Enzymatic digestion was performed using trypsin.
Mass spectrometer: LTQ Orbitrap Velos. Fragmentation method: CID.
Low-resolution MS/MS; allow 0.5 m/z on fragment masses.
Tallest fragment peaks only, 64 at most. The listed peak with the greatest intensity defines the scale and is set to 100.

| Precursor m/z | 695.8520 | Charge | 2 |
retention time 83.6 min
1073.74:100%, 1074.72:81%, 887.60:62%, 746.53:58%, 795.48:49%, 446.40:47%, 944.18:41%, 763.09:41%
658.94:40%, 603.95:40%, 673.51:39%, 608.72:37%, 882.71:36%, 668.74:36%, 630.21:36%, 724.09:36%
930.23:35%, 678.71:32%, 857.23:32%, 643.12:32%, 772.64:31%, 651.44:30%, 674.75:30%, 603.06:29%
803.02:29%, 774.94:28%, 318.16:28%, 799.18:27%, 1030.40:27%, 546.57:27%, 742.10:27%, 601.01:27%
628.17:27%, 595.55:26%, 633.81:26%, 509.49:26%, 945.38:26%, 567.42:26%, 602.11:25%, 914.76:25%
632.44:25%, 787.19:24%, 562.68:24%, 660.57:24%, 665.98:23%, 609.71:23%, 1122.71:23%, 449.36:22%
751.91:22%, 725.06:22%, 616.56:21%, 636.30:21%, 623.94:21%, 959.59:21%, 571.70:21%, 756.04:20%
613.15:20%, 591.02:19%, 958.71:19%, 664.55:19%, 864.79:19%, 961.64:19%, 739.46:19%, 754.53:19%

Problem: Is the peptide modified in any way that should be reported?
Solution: Yes, it has oxidation on M1.

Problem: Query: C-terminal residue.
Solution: Arginine (R).

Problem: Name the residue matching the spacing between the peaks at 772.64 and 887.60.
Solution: The two peaks differ by 114.96; this matches aspartate (D), residue mass 115.03.

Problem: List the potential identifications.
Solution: M(+15.99)GIDADVAGVIASR
Reliability: 0.99

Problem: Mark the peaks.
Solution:
- b3, 318.16
- y4, 446.40
- y7, 673.51
- y8-H2O, 754.53
- y8, 772.64
- y9, 887.60
- y10, 958.71
- y11, 1073.74
- y11 isotope, 1074.72

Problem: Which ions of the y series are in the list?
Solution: y4, y7, y8, y9, y10 and y11.

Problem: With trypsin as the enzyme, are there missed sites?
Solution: No missed sites.